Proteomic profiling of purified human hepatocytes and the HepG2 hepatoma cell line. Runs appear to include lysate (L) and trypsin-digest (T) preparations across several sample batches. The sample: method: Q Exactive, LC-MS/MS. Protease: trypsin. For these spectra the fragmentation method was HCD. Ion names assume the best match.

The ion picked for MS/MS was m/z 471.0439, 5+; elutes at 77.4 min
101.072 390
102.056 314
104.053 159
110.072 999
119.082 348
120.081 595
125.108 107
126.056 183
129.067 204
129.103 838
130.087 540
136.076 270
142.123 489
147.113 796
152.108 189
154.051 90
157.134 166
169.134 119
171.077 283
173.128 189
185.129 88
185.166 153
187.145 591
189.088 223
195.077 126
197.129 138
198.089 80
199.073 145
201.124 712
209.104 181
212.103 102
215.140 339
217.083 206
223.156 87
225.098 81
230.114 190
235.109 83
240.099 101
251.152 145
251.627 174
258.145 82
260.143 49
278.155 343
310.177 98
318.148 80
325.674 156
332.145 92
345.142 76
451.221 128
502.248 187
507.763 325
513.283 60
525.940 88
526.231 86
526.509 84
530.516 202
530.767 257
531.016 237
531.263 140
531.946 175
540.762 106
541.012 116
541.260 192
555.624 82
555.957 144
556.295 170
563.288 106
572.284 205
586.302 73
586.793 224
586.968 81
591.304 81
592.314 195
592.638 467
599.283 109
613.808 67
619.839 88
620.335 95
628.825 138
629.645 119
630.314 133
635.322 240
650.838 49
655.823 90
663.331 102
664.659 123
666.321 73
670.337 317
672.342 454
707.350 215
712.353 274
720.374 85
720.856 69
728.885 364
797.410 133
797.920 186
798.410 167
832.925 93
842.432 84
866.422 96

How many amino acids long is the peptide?
Length: 20 residues.

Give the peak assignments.
147.113	y1
278.155	y2
502.248	y4
251.627	y4(2+)
451.221	y7(2+)
507.763	y8(2+)
572.284	y9(2+)
628.825	y10(2+)
672.342	y11(2+)
728.885	y12(2+)
797.410	y13(2+)
531.946	y13(3+)
832.925	y14(2+)
555.624	y14(3+)
670.337	y17(3+)
215.140	b2
129.103	y1-18
130.087	y1-17
260.143	y2-18
663.331	y11-18(2+)
720.374	y12-17(2+)
197.129	b2-18
541.260	b5-18
187.145	a2
345.142	QSE internal
513.283	LQRD internal
101.072	immonium Q
102.056	immonium E
104.053	immonium M
110.072	immonium H
555.957	y14(3+)+i
556.295	y14(3+)+2i

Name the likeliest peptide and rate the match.
LTQSEQAHLSLELQRDSHMK [0.99]

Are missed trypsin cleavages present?
Cleavage did not occur after R15; the total is 1.